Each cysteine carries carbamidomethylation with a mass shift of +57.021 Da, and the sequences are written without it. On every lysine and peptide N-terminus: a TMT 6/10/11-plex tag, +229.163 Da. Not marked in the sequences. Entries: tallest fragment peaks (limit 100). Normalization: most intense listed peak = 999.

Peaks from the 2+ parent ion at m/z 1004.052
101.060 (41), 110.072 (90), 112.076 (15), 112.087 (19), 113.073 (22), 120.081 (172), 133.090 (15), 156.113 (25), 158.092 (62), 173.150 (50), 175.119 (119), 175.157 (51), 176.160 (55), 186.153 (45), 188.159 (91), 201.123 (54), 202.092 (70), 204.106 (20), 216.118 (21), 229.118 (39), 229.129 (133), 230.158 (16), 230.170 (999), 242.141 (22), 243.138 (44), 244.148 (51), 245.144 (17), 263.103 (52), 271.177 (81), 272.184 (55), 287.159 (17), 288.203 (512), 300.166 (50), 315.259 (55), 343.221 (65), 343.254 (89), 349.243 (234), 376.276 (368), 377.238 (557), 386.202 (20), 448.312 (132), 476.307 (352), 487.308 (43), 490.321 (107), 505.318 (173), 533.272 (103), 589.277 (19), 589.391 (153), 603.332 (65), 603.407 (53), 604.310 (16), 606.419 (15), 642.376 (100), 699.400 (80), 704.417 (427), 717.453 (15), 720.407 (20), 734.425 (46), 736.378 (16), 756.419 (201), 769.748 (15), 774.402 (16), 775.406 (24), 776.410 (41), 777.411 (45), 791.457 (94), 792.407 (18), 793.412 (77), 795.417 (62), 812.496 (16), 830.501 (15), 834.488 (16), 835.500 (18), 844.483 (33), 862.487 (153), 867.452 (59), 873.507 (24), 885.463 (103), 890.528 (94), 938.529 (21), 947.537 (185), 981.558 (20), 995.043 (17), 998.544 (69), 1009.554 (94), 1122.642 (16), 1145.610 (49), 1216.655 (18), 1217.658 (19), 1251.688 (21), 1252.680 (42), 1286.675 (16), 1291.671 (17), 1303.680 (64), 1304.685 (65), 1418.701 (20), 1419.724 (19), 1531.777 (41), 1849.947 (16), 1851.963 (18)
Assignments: 376.276: y1 | 505.318: y2 | 642.376: y3 | 699.400: y4 | 756.419: y5 | 885.463: y6 | 998.544: y7 | 1145.610: y8 | 1216.655: y9 | 1303.680: y10 | 1418.701: y11 | 1531.777: y12 | 377.238: b1 | 476.307: b2 | 589.391: b3 | 704.417: b4 | 791.457: b5 | 862.487: b6 | 1009.554: b7 | 1122.642: b8 | 1251.688: b9 | 487.308: y2-H2O | 867.452: y6-H2O | 844.483: b6-H2O | 349.243: a1 | 448.312: a2 | 834.488: a6 | 981.558: a7 | 995.043: prec-H2O++ | 201.123: int. LD-CO | 229.118: int. LD | 110.072: Imm-H | 120.081: Imm-F | 230.170: cleaved tag | 1217.658: y9 isotope | 1304.685: y10 isotope
Candidate: FVLDSAFLEGGHEK
Estimated probability: 0.99
Modified residues: only the fixed ones; Monoisotopic mass: 2006.0879 Da; Explained intensity: 61%; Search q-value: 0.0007; Measured neutral mass: 2006.089 Da; Stretches of unproven order: none

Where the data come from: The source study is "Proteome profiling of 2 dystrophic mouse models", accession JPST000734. Origin (species): Mus musculus. Conditions of this sample: strain: C57BL/6 background; material: tibialis anterior muscle; health: mixed: healthy and Duchenne muscular dystrophy models; multiplexed genotypes: wild type, mdx, mdx52 (3 mice each); fraction: IEF fraction 59. The enzyme used for digestion was trypsin. Instrument and fragmentation method: Q Exactive, HCD.